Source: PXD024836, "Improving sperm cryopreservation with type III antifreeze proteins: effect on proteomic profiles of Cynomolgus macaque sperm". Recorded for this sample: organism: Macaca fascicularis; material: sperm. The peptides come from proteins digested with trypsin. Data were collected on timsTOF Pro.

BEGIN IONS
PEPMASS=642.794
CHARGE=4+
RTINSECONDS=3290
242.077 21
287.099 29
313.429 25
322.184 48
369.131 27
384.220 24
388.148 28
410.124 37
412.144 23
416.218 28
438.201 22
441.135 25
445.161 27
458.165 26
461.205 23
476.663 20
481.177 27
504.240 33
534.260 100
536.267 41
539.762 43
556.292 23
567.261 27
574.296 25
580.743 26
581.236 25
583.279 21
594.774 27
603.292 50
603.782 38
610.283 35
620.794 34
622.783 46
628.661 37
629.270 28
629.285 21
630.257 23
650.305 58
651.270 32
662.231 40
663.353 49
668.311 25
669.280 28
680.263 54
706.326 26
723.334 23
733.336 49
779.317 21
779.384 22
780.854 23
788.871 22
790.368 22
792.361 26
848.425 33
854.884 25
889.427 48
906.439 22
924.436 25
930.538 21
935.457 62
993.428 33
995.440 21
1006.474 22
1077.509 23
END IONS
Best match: YSNDGAALAELEEQAASADKPN[Deamidated]FR (confidence 90%)
Share of listed intensity explained: 25%
Bonds covered: 9 of 23
Order not fixed by the main ion series: Y1-L8, A9-E10, L11-E13, A18-K20, P21-N22, F23-R24
Interpreted peaks: 534.26 is y4, 935.46 is y8, 603.29 is y11²⁺, 322.18 is y2, 662.23 is b7-NH3, 848.43 is y7, 287.10 is int. NDG, 594.77 is y11-NH3²⁺, 792.36 is b8, 1077.51 is y10, 723.33 is y13-H2O²⁺, 788.87 is y14²⁺, 1006.47 is y9